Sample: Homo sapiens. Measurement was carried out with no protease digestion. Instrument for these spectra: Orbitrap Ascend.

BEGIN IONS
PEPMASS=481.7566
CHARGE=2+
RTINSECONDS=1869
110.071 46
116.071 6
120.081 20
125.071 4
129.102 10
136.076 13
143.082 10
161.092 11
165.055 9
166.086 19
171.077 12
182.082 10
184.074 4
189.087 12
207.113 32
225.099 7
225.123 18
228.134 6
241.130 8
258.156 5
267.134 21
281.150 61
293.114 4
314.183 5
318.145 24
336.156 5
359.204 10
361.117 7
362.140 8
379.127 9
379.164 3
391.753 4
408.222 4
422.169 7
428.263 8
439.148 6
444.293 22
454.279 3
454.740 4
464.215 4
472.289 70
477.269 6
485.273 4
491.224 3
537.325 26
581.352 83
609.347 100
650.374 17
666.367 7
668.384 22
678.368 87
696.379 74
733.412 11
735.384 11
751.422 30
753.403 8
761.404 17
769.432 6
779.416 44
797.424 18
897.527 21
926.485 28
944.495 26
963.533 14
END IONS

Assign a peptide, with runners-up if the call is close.
1. TRTLHSTF - 99%

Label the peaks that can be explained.
609.347 b5 | 678.368 b6-H2O | 581.352 a5 | 696.379 b6 | 472.289 b4 | 110.071 imm H | 779.416 b7-H2O | 444.293 a4 | 668.384 a6 | 267.134 y2 | 120.081 imm F | 166.086 y1 | 797.424 b7 | 189.087 internal ST | 171.077 internal ST-H2O | 161.092 internal ST-CO | 359.204 b3 | 241.130 b2-NH3 | 225.099 internal HS | 769.432 a7 | 228.134 b4-NH3^2 | 258.156 b2 | 336.156 y3-H2O | 454.279 b4-H2O | 491.224 y4

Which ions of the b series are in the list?
b2, b3, b4, b5, b6 and b7.

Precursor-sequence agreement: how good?
A theoretical m/z of 481.7563 puts the error at +0.5 ppm.

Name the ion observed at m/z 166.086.
The peak at m/z 166.086 comes from y1, that is, the last residue (F), charge 1+.

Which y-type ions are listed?
y1, y2 and y4.